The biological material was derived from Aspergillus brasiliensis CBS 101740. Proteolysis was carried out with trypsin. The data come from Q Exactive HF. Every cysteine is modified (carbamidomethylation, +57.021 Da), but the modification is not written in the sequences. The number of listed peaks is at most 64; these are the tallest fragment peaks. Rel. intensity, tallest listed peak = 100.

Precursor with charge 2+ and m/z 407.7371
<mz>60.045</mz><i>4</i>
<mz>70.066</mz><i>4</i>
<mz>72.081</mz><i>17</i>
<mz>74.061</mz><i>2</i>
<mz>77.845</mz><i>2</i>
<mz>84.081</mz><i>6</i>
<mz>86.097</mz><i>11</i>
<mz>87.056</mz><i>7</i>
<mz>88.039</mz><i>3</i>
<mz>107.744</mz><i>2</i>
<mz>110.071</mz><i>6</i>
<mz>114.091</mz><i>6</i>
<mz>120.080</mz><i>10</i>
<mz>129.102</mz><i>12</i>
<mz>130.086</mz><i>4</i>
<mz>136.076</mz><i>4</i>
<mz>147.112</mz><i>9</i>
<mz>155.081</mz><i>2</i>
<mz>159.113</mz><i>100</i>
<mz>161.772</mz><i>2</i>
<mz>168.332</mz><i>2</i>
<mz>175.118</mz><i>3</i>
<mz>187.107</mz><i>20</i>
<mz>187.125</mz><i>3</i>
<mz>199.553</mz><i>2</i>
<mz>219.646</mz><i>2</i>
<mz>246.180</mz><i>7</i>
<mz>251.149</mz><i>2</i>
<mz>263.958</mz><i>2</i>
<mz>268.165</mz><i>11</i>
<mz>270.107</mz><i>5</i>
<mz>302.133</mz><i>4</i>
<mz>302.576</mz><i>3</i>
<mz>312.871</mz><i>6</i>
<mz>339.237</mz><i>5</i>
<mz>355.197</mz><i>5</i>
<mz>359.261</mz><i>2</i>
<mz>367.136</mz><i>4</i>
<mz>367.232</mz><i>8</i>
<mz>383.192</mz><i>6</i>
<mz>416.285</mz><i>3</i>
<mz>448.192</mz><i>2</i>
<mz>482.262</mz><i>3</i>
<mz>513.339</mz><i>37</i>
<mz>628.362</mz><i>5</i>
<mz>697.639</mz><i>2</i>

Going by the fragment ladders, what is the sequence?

At charge 2+, a precursor m/z of 407.7371 gives a neutral mass of 813.460 Da.

y-ion series, C-terminus onward, starting at 19.018 (water plus a proton):
y1 147.112: +128.094 = K
y2 246.180: +99.068 = V
y3 359.261: +113.081 = L/I
y4 416.285: +57.024 = G
y5 513.339: +97.054 = P
y6 628.362: +115.023 = D
Beyond the last y ion, up to the whole peptide (MH+): 186.10 = maybe S + V; order not shown

b series (read from the N-terminus; start 1.007, a proton):
b2 187.107: +186.100 = maybe S + V; order not shown
b3 302.133: +115.026 = D

Together the steps give <gap 186.100>DPGLVK, with each open stretch written as its mass. I and L are not distinguished.

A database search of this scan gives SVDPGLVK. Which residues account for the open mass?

The gap of 186.100 is SV, calculated 186.100.
Its calculated mass is 813.460 Da, and the precursor gives 813.460.

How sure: 0.99
Fragment annotation: 159.113 a2, 513.339 y5, 187.107 b2, 72.081 imm(V), 129.102 y1-H2O, 268.165 internal PGL, 86.097 imm(L/I), 147.112 y1, 367.232 internal PGLV, 246.180 y2, 383.192 internal DPGL, 84.081 imm(K-NH3), 270.107 internal DPG, 628.362 y6, 130.086 y1-NH3, 302.133 b3, 70.066 imm(P), 60.045 a1, 416.285 y4, 88.039 imm(D), 155.081 internal PG, 359.261 y3